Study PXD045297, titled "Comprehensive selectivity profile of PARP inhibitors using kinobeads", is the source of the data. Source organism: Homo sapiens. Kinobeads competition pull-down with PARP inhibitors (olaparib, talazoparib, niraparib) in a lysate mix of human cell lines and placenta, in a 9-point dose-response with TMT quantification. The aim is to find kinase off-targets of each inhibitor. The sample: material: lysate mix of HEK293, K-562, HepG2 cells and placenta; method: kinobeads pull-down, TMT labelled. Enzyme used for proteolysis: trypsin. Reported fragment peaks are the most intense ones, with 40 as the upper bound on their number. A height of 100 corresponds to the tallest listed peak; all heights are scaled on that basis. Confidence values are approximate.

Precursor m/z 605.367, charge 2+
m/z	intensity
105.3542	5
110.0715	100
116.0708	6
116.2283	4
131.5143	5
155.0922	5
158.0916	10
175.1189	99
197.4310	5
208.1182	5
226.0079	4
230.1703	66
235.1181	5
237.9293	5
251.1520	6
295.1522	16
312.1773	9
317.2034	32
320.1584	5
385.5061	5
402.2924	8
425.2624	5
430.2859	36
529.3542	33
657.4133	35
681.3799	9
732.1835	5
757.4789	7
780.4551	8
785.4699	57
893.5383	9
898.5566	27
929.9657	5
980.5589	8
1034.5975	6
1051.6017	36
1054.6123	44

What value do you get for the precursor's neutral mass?
By the relation M = (m/z − 1.00728) × 2, M is 1208.719 Da.

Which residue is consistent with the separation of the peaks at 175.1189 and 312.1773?
Delta = 137.0584; match: histidine (H) (residue mass 137.0589).

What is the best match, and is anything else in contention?
(tmt)-SIVQQLHR
Reliability: very strong

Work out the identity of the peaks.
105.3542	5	?
110.0715	100	imm. H
116.0708	6	?
116.2283	4	?
131.5143	5	?
155.0922	5	?
158.0916	10	y1-NH3
175.1189	99	y1
197.4310	5	?
208.1182	5	?
226.0079	4	?
230.1703	66	intact tag
235.1181	5	?
237.9293	5	?
251.1520	6	int(LH)
295.1522	16	y2-NH3
312.1773	9	y2
317.2034	32	b1
320.1584	5	?
385.5061	5	?
402.2924	8	a2
425.2624	5	y3
430.2859	36	b2
529.3542	33	b3
657.4133	35	b4
681.3799	9	y5
732.1835	5	?
757.4789	7	a5
780.4551	8	y6
785.4699	57	b5
893.5383	9	y7
898.5566	27	b6
929.9657	5	?
980.5589	8	?
1034.5975	6	?
1051.6017	36	?
1054.6123	44	?

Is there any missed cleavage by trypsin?
Zero missed sites.

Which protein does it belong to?
Ribosomal protein S6 kinase alpha-3 (RPS6KA3, P51812), residues 406 to 413.

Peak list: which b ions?
b1, b2, b3, b4, b5 and b6.

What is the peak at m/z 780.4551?
That peak, m/z 780.4551, is y6: the last 6 residues (VQQLHR), charge 1+.